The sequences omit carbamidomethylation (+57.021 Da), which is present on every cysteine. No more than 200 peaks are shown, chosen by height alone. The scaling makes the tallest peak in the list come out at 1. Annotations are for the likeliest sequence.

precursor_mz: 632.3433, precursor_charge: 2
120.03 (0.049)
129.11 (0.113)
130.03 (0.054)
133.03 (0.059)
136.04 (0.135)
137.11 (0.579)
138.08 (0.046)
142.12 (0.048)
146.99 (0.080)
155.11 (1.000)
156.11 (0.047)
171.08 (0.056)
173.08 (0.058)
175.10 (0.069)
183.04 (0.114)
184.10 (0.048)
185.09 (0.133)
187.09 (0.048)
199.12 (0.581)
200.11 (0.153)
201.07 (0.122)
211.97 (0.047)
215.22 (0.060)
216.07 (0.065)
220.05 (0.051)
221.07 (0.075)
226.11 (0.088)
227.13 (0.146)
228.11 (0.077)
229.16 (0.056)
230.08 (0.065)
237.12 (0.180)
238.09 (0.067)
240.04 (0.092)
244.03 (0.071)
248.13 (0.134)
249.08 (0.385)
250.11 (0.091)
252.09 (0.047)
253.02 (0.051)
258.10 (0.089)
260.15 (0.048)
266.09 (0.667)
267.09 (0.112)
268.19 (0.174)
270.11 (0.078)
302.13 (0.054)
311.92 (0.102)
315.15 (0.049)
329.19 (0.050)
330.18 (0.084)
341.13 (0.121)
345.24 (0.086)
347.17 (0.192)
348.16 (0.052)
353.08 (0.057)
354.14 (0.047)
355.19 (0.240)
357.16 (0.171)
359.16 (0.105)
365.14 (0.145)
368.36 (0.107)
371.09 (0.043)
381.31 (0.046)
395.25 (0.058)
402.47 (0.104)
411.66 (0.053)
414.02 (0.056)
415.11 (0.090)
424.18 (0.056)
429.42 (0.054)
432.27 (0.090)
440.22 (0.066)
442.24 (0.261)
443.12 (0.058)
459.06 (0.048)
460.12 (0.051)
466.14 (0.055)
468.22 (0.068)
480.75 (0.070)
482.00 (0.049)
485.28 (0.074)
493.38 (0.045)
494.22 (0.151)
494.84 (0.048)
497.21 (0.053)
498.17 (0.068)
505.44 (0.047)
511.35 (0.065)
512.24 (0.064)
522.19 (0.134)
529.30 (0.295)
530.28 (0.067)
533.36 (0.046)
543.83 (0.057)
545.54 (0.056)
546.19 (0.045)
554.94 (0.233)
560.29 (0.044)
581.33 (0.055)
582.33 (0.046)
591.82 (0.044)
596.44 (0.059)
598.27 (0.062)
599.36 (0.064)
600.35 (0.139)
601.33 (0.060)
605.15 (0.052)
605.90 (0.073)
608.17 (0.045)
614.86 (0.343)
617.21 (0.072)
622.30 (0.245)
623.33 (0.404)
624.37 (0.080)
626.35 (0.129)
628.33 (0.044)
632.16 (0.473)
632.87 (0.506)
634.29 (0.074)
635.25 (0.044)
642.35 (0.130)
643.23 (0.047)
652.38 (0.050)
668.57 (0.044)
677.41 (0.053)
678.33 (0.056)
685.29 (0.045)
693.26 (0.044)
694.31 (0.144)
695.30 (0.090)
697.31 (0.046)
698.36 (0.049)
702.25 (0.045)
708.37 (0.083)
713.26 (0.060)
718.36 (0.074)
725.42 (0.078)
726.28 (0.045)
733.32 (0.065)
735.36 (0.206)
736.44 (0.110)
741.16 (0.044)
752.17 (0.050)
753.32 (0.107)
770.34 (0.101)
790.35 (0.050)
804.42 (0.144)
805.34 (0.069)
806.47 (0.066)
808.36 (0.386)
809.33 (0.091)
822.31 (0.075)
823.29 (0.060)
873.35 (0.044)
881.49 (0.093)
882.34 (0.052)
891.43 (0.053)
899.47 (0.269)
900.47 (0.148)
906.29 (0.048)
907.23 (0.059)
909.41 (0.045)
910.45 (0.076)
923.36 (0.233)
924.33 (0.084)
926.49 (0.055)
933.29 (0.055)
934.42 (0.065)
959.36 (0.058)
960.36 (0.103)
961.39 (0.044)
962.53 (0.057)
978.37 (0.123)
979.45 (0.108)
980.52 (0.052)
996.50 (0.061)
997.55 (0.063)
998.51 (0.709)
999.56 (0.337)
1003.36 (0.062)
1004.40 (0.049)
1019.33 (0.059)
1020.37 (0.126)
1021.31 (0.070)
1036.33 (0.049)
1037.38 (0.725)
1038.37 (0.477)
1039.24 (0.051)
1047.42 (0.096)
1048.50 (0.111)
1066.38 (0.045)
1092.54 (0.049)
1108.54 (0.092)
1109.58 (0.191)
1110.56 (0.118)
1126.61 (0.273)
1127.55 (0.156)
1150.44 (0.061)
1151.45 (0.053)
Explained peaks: 137.11 = y1-H2O+ | 155.11 = y1+ | 248.13 = b2-H2O+ | 249.08 = b2-NH3+ | 266.09 = b2+ | 268.19 = y2+ | 347.17 = b3-H2O+ | 355.19 = y3+ | 365.14 = b3+ | 442.24 = y4+ | 443.12 = y4+ isotope | 494.22 = b4+ | 529.30 = y5+ | 530.28 = y5+ isotope | 622.30 = b5+ | 623.33 = parent-H2O++ | 642.35 = y6+ | 643.23 = y6+ isotope | 718.36 = b6-NH3+ | 735.36 = b6+ | 736.44 = b6+ isotope | 770.34 = y7+ | 804.42 = b7-H2O+ | 822.31 = b7+ | 891.43 = b8-H2O+ | 899.47 = y8+ | 900.47 = y8+ isotope | 909.41 = b8+ | 978.37 = b9-H2O+ | 996.50 = b9+ | 998.51 = y9+ | 999.56 = y9+ isotope | 1092.54 = b10-NH3+ | 1109.58 = b10+ | 1110.56 = b10+ isotope | 1126.61 = y10+ | 1127.55 = y10+ isotope
Sequences that fit:
1) HQVEQLSSSLK(+8)	99%
Modified residues: a heavy SILAC label on K11 | Elemental formula: C47[13C]6H90N14[15N]2O19 | Calculated mass: 1262.6710 Da | Error: +0.8 ppm | Matched intensity: 36% | Backbone bonds with an ion: 10 of 10 | Species: Homo sapiens | Measured neutral mass: 1262.672 Da | Stretches of unproven order: none

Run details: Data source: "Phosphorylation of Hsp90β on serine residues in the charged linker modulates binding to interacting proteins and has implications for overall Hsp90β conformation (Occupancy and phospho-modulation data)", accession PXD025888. Species sampled: Homo sapiens. The spectra were recorded on Orbitrap Fusion. MS2 resolution: low (0.5 m/z tolerance).